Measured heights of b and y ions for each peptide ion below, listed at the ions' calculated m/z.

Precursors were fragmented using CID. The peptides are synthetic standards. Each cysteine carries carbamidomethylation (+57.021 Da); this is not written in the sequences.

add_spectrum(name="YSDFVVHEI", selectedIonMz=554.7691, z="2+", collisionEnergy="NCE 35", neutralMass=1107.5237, peak_mz=[249.14,251.10,261.14,366.13,372.21,398.20,429.72,473.24,489.22,497.27,513.20,596.34,612.27,711.33,743.41,848.39,858.44,945.47,977.44], height=[9,308,26,254,1,610,17,13,209,830,227,600,377,257,374,97,1000,214,86], ann=["y4(2+)","b2","y2","b3","y6(2+)","y3","y7(2+)","y8(2+)","b8(2+)","y4","b4","y5","b5","b6","y6","b7","y7","y8","b8"])

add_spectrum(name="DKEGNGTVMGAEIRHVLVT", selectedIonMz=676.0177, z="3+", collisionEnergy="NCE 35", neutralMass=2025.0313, peak_mz=[219.13,244.13,301.13,332.22,351.66,362.73,373.17,401.19,419.27,430.19,431.29,466.71,495.22,519.31,530.74,544.24,568.35,595.26,601.26,702.31,713.40,724.45,729.85,798.38,801.37,827.44,837.53,847.92,891.96,904.46,932.41,953.99,966.57,989.44,1037.61,1060.47,1094.63,1189.52,1225.67,1302.60,1324.74], height=[38,47,9,14,7,12,62,18,32,28,33,16,22,23,40,66,85,103,126,16,54,74,115,404,77,358,97,548,393,1000,49,232,46,24,25,20,43,16,15,3,1], ann=["y2","b2","b6(2+)","y3","b7(2+)","y6(2+)","b3","b8(2+)","y7(2+)","b4","y4","b9(2+)","b10(2+)","y9(2+)","b11(2+)","b5","y5","b12(2+)","b6","b7","y13(2+)","y6","b14(2+)","b15(2+)","b8","y16(2+)","y7","b16(2+)","y17(2+)","b17(2+)","b9","b18(2+)","y8","b10","y9","b11","y10","b12","y11","b13","y12"])

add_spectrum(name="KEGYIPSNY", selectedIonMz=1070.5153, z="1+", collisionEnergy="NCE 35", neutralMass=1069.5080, peak_mz=[315.17,383.16,478.23,480.21,591.31,593.29,688.37,756.36,775.40,813.38,889.44,942.42], height=[6,7,29,329,1000,85,38,7,53,10,255,36], ann=["b3","y3","b4","y4","b5","y5","b6","y6","b7","y7","b8","y8"])

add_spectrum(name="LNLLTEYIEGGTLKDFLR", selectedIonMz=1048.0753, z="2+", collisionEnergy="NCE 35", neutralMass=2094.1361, peak_mz=[341.22,435.27,454.30,550.30,555.35,624.85,678.39,684.39,706.38,770.90,773.43,791.48,821.43,847.46,877.97,892.53,904.48,934.51,949.55,960.54,991.53,1006.57,1089.58,1135.61,1146.60,1203.63,1248.69,1304.67,1411.76,1417.76,1540.80,1545.85,1641.85,1660.88,1754.93,1807.95,1868.02,1921.03], height=[57,254,12,146,28,13,132,53,41,29,25,134,161,108,187,135,14,157,244,67,97,1000,50,564,37,19,396,24,312,14,189,16,215,166,39,30,20,35], ann=["b3","y3","b4","y4","b5","y11(2+)","y5","b6","y12(2+)","y13(2+)","b14(2+)","y6","y14(2+)","b7","y15(2+)","y7","b16(2+)","y16(2+)","y8","b8","y17(2+)","y9","b9","y10","b10","b11","y11","b12","y12","b13","y13","b14","y14","b15","y15","b16","y16","b17"])

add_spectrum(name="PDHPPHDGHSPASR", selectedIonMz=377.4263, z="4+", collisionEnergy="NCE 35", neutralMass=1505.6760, peak_mz=[167.10,175.12,175.58,213.09,215.62,224.10,237.79,259.14,262.15,266.12,272.63,276.13,285.12,321.82,330.81,333.19,341.16,350.15,354.17,356.18,359.82,386.52,392.17,398.67,413.69,415.85,427.18,430.24,432.21,444.86,447.20,470.55,482.22,495.71,517.27,539.23,544.25,579.28,623.27,666.79,681.31,796.34,853.36], height=[14,28,28,212,649,3,5,366,88,4,24,11,74,100,225,295,144,668,210,223,1000,406,28,153,163,37,120,607,450,38,129,264,78,565,87,232,12,116,2,5,2,9,9], ann=["y3(2+)","y1","b3(2+)","b2","y4(2+)","b4(2+)","y7(3+)","y5(2+)","y2","b7(3+)","b5(2+)","y8(3+)","b8(3+)","y9(3+)","b9(3+)","y3","b6(2+)","b3","y10(3+)","y7(2+)","b10(3+)","y11(3+)","b11(3+)","b7(2+)","y8(2+)","b12(3+)","b8(2+)","y4","y12(3+)","b13(3+)","b4","y13(3+)","y9(2+)","b9(2+)","y5","b10(2+)","b5","y11(2+)","b12(2+)","b13(2+)","b6","b7","b8"])

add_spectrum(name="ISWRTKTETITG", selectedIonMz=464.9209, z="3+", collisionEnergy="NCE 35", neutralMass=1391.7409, peak_mz=[177.09,201.12,272.16,290.17,375.21,386.73,391.22,437.25,501.77,503.78,543.30,552.30,596.82,608.84,621.31,640.34,644.35,659.36,772.45,850.45,873.49,1002.54,1103.58], height=[176,20,2,3,1,10,6,5,23,1,16,48,73,1000,1,39,5,416,2,1,1,1,4], ann=["y2","b2","b4(2+)","y3","y7(2+)","b6(2+)","y4","b7(2+)","b8(2+)","y9(2+)","b4","b9(2+)","y10(2+)","b10(2+)","y6","y11(2+)","b5","b11(2+)","b6","y8","b7","b8","b9"])

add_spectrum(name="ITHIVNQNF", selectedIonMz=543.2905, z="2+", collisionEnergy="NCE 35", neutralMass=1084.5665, peak_mz=[166.09,215.14,233.14,280.13,339.70,352.20,403.73,408.19,436.22,460.75,465.28,486.75,522.23,564.35,621.30,678.39,734.38,806.45,871.44,920.49,972.49], height=[81,15,5,285,28,110,101,128,10,1000,253,6,700,936,130,285,74,583,31,269,13], ann=["y1","b2","b4(2+)","y2","b6(2+)","b3","b7(2+)","y3","y7(2+)","b8(2+)","b4","y8(2+)","y4","b5","y5","b6","y6","b7","y7","b8","y8"])

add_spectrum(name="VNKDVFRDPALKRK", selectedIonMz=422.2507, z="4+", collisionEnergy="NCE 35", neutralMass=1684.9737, peak_mz=[147.11,152.11,182.14,214.12,216.16,229.12,272.70,287.16,303.21,308.22,325.51,342.21,352.19,356.75,377.56,381.54,410.59,430.24,431.31,448.93,457.24,461.93,487.76,491.63,529.64,536.28,544.39,556.31,565.84,571.80,615.38,615.43,628.34,672.89,703.38,712.48,827.51,859.48,974.51,1255.68], height=[2,1,1,12,1,1,4,1,6,6,5,6,1,1000,1,20,88,3,12,17,37,1,543,113,160,7,24,1,4,12,18,18,1,29,1,7,1,1,1,1], ann=["y1","y2(2+)","y4(3+)","b2","y3(2+)","b4(2+)","y4(2+)","b7(3+)","y2","y5(2+)","b8(3+)","b3","b6(2+)","y6(2+)","y9(3+)","b10(3+)","y10(3+)","b7(2+)","y3","y11(3+)","b4","b12(3+)","b8(2+)","y12(3+)","y13(3+)","b9(2+)","y4","b5","y9(2+)","b10(2+)","y10(2+)","y5","b11(2+)","y11(2+)","b6","y6","y7","b7","b8","b11"])

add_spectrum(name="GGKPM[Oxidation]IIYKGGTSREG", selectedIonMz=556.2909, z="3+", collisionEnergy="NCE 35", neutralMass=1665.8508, peak_mz=[170.60,181.10,205.08,243.15,244.12,275.14,332.16,340.20,357.20,361.18,396.20,438.74,448.22,477.74,487.23,502.78,531.29,534.28,549.26,590.82,600.32,606.28,610.33,653.84,663.31,664.34,712.86,713.40,731.90,776.91,791.40,796.42,876.46,954.46,1004.56,1067.55,1180.63], height=[1,4,1,37,3,5,5,2,8,6,102,6,22,72,24,10,72,31,23,29,58,82,11,3,614,183,1000,904,4,3,62,4,168,56,16,9,9], ann=["b4(2+)","y3(2+)","y2","b3","b5(2+)","y5(2+)","y7(2+)","b4","b7(2+)","y3","y8(2+)","b8(2+)","y4","y9(2+)","b5","b9(2+)","b10(2+)","y10(2+)","y5","y11(2+)","b6","y6","b12(2+)","b13(2+)","y7","y12(2+)","y13(2+)","b7","b14(2+)","y14(2+)","y8","b15(2+)","b8","y9","b9","y10","y11"])

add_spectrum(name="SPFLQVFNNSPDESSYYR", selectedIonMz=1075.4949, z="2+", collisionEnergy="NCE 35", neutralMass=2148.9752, peak_mz=[332.16,338.18,445.24,501.25,552.24,573.30,588.28,609.26,672.37,675.31,739.81,789.35,804.35,819.44,853.38,909.92,919.38,933.48,1016.43,1031.98,1047.53,1103.46,1134.56,1217.51,1231.61,1331.55,1346.64,1475.68,1478.62,1562.71,1577.69,1649.74,1705.75,1812.81,1818.83,1965.90,1975.87], height=[26,48,45,81,9,117,146,2,241,244,9,8,167,149,29,53,55,89,1000,92,180,560,265,316,17,496,84,68,836,47,332,16,149,43,47,9,71], ann=["b3","y2","b4","y3","y9(2+)","b5","y4","y10(2+)","b6","y5","y12(2+)","y13(2+)","y6","b7","y14(2+)","y15(2+)","y7","b8","y8","y17(2+)","b9","y9","b10","y10","b11","y11","b12","b13","y12","b14","y13","b15","y14","b16","y15","y16","b17"])

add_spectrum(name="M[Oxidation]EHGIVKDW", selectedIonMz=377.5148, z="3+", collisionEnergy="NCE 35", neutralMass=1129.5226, peak_mz=[205.10,207.58,224.61,236.09,274.15,277.09,292.63,320.12,330.69,359.20,406.21,414.14,427.73,448.22,463.72,471.17,492.25,547.29,584.25,660.37,683.32,717.39,811.41], height=[133,18,8,14,347,22,79,103,26,85,16,66,147,430,148,35,482,1000,49,19,19,25,1], ann=["y1","b3(2+)","y3(2+)","b4(2+)","y4(2+)","b2","b5(2+)","y2","y5(2+)","y6(2+)","b7(2+)","b3","y7(2+)","y3","b8(2+)","b4","y8(2+)","y4","b5","y5","b6","y6","b7"])

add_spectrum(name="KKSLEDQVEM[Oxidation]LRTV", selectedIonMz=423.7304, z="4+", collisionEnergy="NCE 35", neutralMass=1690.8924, peak_mz=[129.10,153.11,188.12,196.12,219.13,229.16,234.47,244.66,257.20,277.15,310.17,318.18,344.23,351.20,353.19,375.24,382.70,402.20,415.22,432.24,439.90,457.31,464.76,488.32,491.93,496.27,521.94,525.61,529.28,553.78,586.36,602.80,618.30,635.35,659.34,701.38,718.36,737.39,764.40,782.41,829.44,863.47], height=[41,4,3,6,41,17,6,38,9,68,53,310,18,44,252,272,87,1000,710,18,28,61,643,478,133,15,63,183,664,12,32,294,17,369,8,11,8,1,31,1,2,1], ann=["b2(2+)","b4(3+)","y3(2+)","b5(3+)","y2","b4(2+)","b6(3+)","y4(2+)","b2","b7(3+)","b8(3+)","y5(2+)","b3","b6(2+)","b9(3+)","y3","y6(2+)","b10(3+)","b7(2+)","y7(2+)","b11(3+)","b4","b8(2+)","y4","b12(3+)","y8(2+)","y13(3+)","b13(3+)","b9(2+)","y9(2+)","b5","b10(2+)","y10(2+)","y5","b11(2+)","b6","y12(2+)","b12(2+)","y6","y13(2+)","b7","y7"])